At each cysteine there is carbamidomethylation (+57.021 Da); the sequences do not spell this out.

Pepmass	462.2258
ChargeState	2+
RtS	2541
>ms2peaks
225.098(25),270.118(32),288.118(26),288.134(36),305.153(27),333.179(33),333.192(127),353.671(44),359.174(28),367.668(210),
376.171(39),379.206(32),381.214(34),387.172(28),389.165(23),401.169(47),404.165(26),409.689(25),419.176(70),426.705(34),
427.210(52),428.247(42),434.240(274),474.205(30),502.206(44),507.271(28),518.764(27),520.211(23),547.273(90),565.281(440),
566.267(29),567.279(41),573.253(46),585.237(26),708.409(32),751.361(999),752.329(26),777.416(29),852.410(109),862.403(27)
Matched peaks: 333.192 (y2), 434.240 (y3), 565.281 (y4), 751.361 (y5), 852.410 (y6), 426.705 (y6(2+)), 359.174 (b3), 547.273 (y4-H2O), 367.668 (y5-NH3(2+)), 573.253 (b5-H2O), 288.134 (int. TW), 419.176 (int. TWM)
Best hit: ATWMTWK [almost certain]
Mods: none
Chemical formula: C44H62N10O10S
Error: -0.1 ppm
Protein match: Glutamate dehydrogenase (NEF87_004432, A0ABY6HZ48)
Location: 88-94
Precursor neutral mass: 922.437 Da
Cleavage: one end was not made by the enzyme
Order not shown by the fragments: W6-K7

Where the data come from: The sample material stems from Candidatus Lokiarchaeum ossiferum. The study asks which proteins interact with the archaeal actin homologue (Lokiactin) in the Asgard archaeon Candidatus Lokiarchaeum ossiferum, as part of work on actin-dependent protrusion dynamics and crawling motility. Formaldehyde-crosslinked enrichment cultures were lysed, and Lokiactin complexes were immunoprecipitated with an anti-Lokiactin antibody, with IgG beads as the negative control, in replicate pull-downs. Sample details: material: formaldehyde-crosslinked cell lysate; treatment: anti-Lokiactin antibody pull-down; extract: immunoprecipitation, on-bead digest. The digest was prepared with trypsin. Recorded on timsTOF HT.